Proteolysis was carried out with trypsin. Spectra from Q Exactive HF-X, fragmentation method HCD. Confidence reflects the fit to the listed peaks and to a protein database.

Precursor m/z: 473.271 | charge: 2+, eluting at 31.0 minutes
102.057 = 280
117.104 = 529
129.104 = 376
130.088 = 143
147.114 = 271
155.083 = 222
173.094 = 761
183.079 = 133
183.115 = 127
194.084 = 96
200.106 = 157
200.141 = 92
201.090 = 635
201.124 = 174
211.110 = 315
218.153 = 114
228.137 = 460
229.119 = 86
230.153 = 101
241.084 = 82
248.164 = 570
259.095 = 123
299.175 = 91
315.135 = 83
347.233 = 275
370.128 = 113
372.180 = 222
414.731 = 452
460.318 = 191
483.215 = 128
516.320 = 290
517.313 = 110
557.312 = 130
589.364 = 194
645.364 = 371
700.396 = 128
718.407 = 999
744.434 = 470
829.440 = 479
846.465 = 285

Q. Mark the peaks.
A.
y1 +K 147.114
y2 +T 248.164
y3 +V 347.233
y4 +L 460.318
y5 +E 589.364
y6 +E 718.407
y7 +Q 846.465
b2 +VQ 228.137
y1-18 129.104
y1-17 130.088
y2-18 230.153
y6-18 700.396
y7-17 829.440
y7-18(2+) 414.731
b2-17 211.110
a2 200.141
int. VT-18 183.115
int. VT 201.124
int. EE-18 241.084
int. EE 259.095
int. EEL 372.180
imm(E) 102.057

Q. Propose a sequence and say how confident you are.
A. VQEELVTK - very strong, 99%

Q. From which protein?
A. Beta sliding clamp (dnaN, A0AB35FYF8, Leuconostoc gelidum), residues 309 to 316 (shared; other genes: 2).

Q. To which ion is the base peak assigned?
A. Peak at m/z 718.407, assigned y6: the last 6 residues (EELVTK), charge 1+.

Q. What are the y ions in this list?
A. y1, y2, y3, y4, y5, y6 and y7.

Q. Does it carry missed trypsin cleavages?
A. Count: 0.